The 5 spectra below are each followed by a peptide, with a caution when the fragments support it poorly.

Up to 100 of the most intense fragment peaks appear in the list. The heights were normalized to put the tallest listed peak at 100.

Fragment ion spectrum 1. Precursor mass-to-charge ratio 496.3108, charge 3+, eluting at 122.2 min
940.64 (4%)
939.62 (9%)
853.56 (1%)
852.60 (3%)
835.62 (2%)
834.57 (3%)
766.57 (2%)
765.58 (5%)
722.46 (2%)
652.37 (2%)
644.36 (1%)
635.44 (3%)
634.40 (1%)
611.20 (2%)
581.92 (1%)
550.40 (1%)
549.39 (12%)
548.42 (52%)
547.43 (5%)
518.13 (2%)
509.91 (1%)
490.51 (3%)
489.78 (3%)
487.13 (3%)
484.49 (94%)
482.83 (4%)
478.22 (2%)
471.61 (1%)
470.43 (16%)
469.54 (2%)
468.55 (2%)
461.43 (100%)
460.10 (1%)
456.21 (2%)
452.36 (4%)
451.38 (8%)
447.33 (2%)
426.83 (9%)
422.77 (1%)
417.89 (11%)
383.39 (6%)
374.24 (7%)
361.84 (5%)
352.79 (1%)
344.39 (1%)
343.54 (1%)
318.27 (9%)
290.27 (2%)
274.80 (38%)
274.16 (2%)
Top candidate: (tmtpro)-FLSISSPK(tmtpro)
Reliability: near certain, 99%
Calculated mass: 1485.9052 Da; Neutral mass: 1485.911 Da; Cleavage: one end was not made by the enzyme
Peak assignments:
- y2^2, 274.80
- y3^2, 318.27
- y4^2, 361.84
- b4-H2O^2, 374.24
- b4^2, 383.39
- b5-H2O^2, 417.89
- b5^2, 426.83
- y1, 451.38
- b1, 452.36
- b6-H2O^2, 461.43
- b6^2, 470.43
- precursor-H2O^3, 490.51
- b2-H2O, 547.43
- y2, 548.42
- y2 13C, 549.39
- y3, 635.44
- b4, 765.58
- b4 13C, 766.57
- b5-H2O, 834.57
- b5, 852.60
- b5 13C, 853.56
- b6, 939.62
- b6 13C, 940.64

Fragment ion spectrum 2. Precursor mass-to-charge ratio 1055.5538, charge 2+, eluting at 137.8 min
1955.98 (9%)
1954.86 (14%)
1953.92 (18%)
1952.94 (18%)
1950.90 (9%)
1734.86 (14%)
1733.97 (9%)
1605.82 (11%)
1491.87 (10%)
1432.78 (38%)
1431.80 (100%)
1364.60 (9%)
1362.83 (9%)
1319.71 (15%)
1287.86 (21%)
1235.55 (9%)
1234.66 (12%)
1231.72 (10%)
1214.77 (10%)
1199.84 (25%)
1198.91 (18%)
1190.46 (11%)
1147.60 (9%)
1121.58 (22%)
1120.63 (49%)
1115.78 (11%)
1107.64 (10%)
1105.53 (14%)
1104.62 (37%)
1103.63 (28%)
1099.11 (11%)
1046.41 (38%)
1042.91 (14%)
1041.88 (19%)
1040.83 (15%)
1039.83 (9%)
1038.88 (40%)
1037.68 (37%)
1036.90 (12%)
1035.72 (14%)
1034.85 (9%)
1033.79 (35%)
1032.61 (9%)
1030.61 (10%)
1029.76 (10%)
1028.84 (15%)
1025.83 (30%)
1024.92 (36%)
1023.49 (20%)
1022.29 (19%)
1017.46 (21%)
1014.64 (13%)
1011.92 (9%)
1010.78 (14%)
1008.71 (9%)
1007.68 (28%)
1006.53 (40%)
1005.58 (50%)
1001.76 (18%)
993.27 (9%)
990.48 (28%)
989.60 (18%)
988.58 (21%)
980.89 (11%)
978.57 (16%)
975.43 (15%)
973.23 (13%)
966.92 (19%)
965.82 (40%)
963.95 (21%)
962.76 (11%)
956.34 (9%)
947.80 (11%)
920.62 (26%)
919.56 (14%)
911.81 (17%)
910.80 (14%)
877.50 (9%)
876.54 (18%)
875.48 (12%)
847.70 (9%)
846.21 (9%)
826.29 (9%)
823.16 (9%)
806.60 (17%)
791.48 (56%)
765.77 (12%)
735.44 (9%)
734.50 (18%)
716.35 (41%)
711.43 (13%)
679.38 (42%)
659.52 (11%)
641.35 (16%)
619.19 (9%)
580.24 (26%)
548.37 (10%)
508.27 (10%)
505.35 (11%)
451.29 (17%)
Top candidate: (tmtpro)-AEIQ(deam)ELDQSLELMER at M+1
Reliability: toss-up, 45%
Other possibilities: (tmtpro)-AEIQELDQ(deam)SLELMER at M+1, long shot, 10%; (tmtpro)-AEIQELDQSLELMER at M+2, long shot, 10%
Neutral mass: 2109.093 Da (M+1 peak)
Peak assignments for the leading candidate:
- b2, 505.35
- y4, 548.37
- b5, 876.54
- y8, 1005.58
- y8 13C, 1006.53
- precursor-H2O^2, 1046.41
- b7, 1104.62
- b7 13C, 1105.53
- y9, 1120.63
- y9 13C, 1121.58
- b8-H2O, 1214.77
- b9, 1319.71
- y11, 1362.83
- y12, 1491.87
- y14, 1733.97

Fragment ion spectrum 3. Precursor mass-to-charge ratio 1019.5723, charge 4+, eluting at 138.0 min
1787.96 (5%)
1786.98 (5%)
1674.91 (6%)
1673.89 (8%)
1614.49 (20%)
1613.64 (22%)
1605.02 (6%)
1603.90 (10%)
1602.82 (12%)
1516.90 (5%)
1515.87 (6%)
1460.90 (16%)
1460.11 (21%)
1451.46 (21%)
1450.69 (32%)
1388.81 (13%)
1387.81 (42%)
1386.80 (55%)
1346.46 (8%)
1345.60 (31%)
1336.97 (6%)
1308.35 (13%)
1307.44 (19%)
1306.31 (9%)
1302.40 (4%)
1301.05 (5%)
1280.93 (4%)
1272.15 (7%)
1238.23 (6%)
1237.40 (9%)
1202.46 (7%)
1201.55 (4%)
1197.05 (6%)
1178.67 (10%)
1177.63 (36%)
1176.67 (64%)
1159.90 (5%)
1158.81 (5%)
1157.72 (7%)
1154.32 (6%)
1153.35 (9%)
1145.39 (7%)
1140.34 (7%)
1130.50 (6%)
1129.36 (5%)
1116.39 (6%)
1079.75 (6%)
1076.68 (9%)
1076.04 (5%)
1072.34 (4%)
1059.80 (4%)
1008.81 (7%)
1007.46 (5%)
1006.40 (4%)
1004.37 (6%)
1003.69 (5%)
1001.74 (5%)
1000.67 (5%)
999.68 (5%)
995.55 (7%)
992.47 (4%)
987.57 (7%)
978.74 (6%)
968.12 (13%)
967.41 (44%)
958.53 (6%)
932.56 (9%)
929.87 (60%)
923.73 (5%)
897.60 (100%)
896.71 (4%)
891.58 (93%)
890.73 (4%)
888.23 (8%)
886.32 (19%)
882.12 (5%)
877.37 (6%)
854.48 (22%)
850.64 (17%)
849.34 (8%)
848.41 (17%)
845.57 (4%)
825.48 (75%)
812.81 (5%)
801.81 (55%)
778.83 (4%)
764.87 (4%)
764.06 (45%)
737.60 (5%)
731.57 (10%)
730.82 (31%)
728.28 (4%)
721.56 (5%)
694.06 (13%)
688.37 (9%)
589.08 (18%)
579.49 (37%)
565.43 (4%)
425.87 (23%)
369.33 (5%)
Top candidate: (tmtpro)-K(tmtpro)LPPLPSLTSQPH(cam)QVLASEPIPFSDLQQVSR
Reliability: likely, 65%
Neutral mass: 4074.260 Da
Peak assignments:
- b1^2, 369.33
- b2^2, 425.87
- b5^2, 579.49
- y10^2, 589.08
- y12^2, 694.06
- b1, 737.60
- b15^3, 764.06
- b16^3 or y14^2, 801.81
- b17^3, 825.48
- y7, 845.57
- b2, 850.64
- b18^3, 854.48
- b11^2, 886.32
- b19^3, 897.60
- b20^3, 929.87
- y8, 932.56
- b21^3, 967.41
- y9, 1079.75
- b15^2, 1145.39
- y20^2, 1153.35
- b5, 1157.72
- b5 13C, 1158.81
- y10, 1176.67
- y10 13C, 1177.63
- b17^2, 1237.40
- b18^2, 1280.93
- b19^2, 1345.60
- y12, 1386.80
- y12 13C, 1387.81
- b21^2, 1450.69
- y26^2, 1460.11
- y13, 1515.87
- y13 13C, 1516.90
- y14, 1602.82
- y14 13C, 1603.90
- y29^2, 1613.64
- y15, 1673.89
- y15 13C, 1674.91
- y16, 1786.98
- y16 13C, 1787.96

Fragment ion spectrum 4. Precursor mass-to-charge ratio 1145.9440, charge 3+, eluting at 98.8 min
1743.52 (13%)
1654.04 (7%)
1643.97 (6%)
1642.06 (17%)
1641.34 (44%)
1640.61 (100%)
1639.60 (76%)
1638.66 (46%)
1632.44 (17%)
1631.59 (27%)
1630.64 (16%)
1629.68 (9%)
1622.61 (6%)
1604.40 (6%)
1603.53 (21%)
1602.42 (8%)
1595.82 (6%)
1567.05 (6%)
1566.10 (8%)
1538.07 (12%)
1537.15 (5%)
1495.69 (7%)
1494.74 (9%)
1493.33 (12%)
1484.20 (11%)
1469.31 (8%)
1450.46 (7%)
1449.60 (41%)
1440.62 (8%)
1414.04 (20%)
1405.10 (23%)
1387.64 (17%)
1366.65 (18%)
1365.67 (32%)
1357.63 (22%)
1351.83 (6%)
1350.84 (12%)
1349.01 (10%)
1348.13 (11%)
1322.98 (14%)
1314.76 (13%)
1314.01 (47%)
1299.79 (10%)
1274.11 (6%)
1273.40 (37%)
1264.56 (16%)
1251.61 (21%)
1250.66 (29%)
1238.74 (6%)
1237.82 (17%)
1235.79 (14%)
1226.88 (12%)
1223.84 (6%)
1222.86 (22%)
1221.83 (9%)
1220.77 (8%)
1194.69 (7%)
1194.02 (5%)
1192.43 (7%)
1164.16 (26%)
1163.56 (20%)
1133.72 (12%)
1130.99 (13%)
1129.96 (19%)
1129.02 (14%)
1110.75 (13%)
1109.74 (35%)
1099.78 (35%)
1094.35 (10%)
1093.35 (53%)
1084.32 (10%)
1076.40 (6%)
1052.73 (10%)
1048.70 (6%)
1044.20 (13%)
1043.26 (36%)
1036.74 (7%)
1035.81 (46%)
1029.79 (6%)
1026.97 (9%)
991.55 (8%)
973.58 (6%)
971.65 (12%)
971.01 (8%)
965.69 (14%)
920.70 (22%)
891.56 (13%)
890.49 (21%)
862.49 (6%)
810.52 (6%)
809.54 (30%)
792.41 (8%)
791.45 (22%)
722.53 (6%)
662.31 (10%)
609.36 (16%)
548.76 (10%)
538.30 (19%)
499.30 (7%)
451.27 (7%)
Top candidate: (tmtpro)-GHYEVTGSDDETGK(tmtpro)LQ(deam)GSGVSLASK(tmtpro)
Reliability: very likely, 90%
Calculated mass: 3434.7987 Da; Neutral mass: 3434.810 Da
Peak assignments:
- y1, 451.27
- b2, 499.30
- y2, 538.30
- y3, 609.36
- b3, 662.31
- y4, 722.53
- b4, 791.45
- b4 13C, 792.41
- y5, 809.54
- y5 13C, 810.52
- a5, 862.49
- b5, 890.49
- y7, 965.69
- y14^2, 971.65
- b6-H2O, 973.58
- b6, 991.55
- b14^2, 1043.26
- b7, 1048.70
- y8, 1052.73
- y16^2, 1093.35
- b15^2, 1099.78
- y9, 1109.74
- y9 13C, 1110.75
- b16^2, 1164.16
- y18^2, 1194.69
- y10-H2O, 1220.77
- b9, 1250.66
- b9 13C, 1251.61
- b19^2 or y20-H2O^2, 1264.56
- y20^2, 1273.40
- b20^2, 1314.01
- b21^2, 1357.63
- b10, 1365.67
- b10 13C, 1366.65
- y22^2, 1387.64
- b23^2, 1449.60
- y23^2, 1469.31
- b24^2, 1493.33
- b11, 1494.74
- b11 13C, 1495.69
- y24^2, 1538.07
- b12, 1595.82

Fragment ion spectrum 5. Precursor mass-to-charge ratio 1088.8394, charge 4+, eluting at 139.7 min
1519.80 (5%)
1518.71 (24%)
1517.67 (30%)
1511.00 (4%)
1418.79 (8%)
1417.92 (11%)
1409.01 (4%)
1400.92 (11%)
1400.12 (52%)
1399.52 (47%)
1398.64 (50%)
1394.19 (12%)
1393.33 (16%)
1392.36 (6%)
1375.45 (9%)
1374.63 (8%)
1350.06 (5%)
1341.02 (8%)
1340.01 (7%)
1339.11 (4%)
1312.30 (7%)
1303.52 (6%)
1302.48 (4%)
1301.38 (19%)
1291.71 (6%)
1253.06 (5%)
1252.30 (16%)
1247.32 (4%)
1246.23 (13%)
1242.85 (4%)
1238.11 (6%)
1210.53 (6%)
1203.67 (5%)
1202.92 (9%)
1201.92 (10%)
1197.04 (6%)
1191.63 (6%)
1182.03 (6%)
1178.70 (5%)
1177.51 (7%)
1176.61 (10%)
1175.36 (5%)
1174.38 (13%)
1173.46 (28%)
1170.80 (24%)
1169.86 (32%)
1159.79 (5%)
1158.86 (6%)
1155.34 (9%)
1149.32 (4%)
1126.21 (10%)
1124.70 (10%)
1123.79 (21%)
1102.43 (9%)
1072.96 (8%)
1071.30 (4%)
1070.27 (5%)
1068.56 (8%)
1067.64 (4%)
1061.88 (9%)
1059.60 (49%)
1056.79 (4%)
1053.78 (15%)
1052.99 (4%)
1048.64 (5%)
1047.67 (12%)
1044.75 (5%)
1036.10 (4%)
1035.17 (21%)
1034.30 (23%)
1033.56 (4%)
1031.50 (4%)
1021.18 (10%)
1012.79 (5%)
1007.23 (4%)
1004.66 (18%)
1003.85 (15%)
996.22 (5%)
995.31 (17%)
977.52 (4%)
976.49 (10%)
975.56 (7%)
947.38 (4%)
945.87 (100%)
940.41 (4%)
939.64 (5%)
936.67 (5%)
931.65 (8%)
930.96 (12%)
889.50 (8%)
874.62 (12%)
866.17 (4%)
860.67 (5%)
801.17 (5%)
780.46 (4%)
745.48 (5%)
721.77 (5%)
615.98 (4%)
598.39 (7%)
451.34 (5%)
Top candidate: (tmtpro)-LSGSARPQELVGTFIQQEVGK(tmtpro)PEDEASGSFFK(tmtpro) at M+1
Reliability: toss-up, 60%
Other possibilities: (tmtpro)-LSGSARPQELVGTFIQ(deam)QEVGK(tmtpro)PEDEASGSFFK(tmtpro), long shot, 15%; (tmtpro)-LSGSARPQELVGTFIQQ(deam)EVGK(tmtpro)PEDEASGSFFK(tmtpro), long shot, 5%
Neutral mass: 4351.328 Da (M+1 peak)
Peak assignments for the leading candidate:
- y1, 451.34
- y2, 598.39
- y3, 745.48
- b14^2, 874.62
- y5, 889.50
- b15^2, 930.96
- b21^3, 945.87
- y6, 976.49
- y6 13C, 977.52
- b16^2, 995.31
- y22^3 or y13^2, 1003.85
- b23^3, 1021.18
- y7, 1047.67
- y7 13C, 1048.64
- b25^3, 1102.43
- b18^2, 1123.79
- b26^3, 1126.21
- b27^3, 1155.34
- b19^2 or y16-H2O^2, 1173.46
- y8, 1176.61
- y8 13C, 1177.51
- b20^2, 1201.92
- y17^2, 1246.23
- b30^3, 1252.30
- y9, 1291.71
- b31^3, 1301.38
- b21^2 or y20-H2O^2, 1417.92
- y11, 1517.67
- y11 13C, 1518.71

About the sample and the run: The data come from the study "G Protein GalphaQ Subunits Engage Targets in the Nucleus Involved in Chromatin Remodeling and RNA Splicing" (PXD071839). Source organism: Homo sapiens. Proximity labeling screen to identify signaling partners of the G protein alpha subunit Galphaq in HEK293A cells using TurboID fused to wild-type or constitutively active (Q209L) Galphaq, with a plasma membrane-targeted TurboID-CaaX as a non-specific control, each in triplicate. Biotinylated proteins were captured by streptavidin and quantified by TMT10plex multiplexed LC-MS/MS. Experimental condition: strain: HEK293A; material: cells; extract: streptavidin pulldown of biotinylated proteins; multiplexed conditions: Galphaq(Q209L)-TurboID, Galphaq(wild type)-TurboID, TurboID-CaaX control. The proteins were cleaved with trypsin. Instrument: Orbitrap Fusion (fragmentation by CID). Fragment masses are of low resolution, good to about 0.5 m/z.